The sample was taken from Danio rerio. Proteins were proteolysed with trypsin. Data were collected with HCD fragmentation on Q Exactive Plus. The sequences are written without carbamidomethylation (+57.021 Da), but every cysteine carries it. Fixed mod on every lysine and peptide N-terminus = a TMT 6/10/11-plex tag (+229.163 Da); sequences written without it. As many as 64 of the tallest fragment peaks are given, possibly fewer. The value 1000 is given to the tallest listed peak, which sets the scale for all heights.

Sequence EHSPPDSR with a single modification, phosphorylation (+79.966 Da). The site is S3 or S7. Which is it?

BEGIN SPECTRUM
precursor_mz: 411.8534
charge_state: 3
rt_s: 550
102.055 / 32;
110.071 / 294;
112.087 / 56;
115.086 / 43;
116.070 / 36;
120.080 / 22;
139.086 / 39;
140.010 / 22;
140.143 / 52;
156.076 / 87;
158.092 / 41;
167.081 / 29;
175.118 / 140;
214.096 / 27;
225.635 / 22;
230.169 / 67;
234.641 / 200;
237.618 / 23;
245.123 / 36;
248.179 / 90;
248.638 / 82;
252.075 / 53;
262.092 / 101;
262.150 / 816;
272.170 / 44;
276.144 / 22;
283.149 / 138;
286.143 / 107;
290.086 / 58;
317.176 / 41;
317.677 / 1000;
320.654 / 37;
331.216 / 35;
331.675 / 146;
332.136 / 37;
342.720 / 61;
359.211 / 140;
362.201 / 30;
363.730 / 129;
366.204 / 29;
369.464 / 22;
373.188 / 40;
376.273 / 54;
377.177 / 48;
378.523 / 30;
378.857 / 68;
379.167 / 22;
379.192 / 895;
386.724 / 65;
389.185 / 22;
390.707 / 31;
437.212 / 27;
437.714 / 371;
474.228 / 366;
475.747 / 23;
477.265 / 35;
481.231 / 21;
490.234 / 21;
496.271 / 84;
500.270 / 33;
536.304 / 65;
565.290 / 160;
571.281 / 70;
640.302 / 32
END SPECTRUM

Compatible with y2 at 262.150, y5²⁺ at 286.143 and y4 at 474.228: S3. Not compatible: S7. EHS(ph)PPDSR, with S3 as the site.

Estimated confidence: very high, 99%
Peaks accounted for:
102.055	imm E
110.071	imm H
112.087	imm R-NH3
158.092	y1-NH3
175.118	y1
230.169	whole tag
237.618	y4²⁺
245.123	y2-NH3
248.638	b2²⁺
262.150	y2
283.149	b3-H3PO4²⁺
286.143	y5²⁺
320.654	y6-H3PO4²⁺
331.216	a1
331.675	b4-H3PO4²⁺
332.136	b3²⁺
359.211	b1
377.177	y3
379.192	parent-H3PO4³⁺
389.185	y7-H3PO4²⁺
437.714	b6-H3PO4²⁺
474.228	y4
481.231	b7-H3PO4²⁺
496.271	b2
565.290	b3-H3PO4
571.281	y5
640.302	y6-H3PO4